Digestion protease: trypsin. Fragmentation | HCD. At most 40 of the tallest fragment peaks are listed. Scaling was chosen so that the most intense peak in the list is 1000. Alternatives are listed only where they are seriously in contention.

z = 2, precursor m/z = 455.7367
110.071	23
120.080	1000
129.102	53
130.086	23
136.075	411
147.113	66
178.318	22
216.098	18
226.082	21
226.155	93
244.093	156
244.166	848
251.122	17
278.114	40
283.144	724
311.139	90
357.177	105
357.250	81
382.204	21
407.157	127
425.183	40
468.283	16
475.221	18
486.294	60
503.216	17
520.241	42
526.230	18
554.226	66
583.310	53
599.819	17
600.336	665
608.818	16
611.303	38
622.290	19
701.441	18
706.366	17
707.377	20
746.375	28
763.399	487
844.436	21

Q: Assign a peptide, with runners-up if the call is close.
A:
* FYNEIPK - 99%

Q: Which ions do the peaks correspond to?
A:
imm(F) 120.080
y_1-H2O+ 129.102
y_1-NH3+ 130.086
imm(Y) 136.075
y_1+ 147.113
NE-CO internal 216.098
NE-H2O internal 226.082
y_2-H2O+ 226.155
NE internal 244.093
y_2+ 244.166
YN internal 278.114
a_2+ 283.144
b_2+ 311.139
NEI internal 357.177
y_3+ 357.250
y_6++ 382.204
YNE internal 407.157
b_3+ 425.183
y_4-H2O+ 468.283
y_4+ 486.294
YNEI internal 520.241
a_4+ 526.230
b_4+ 554.226
y_5-NH3+ 583.310
y_5+ 600.336
y_6-NH3+ 746.375
y_6+ 763.399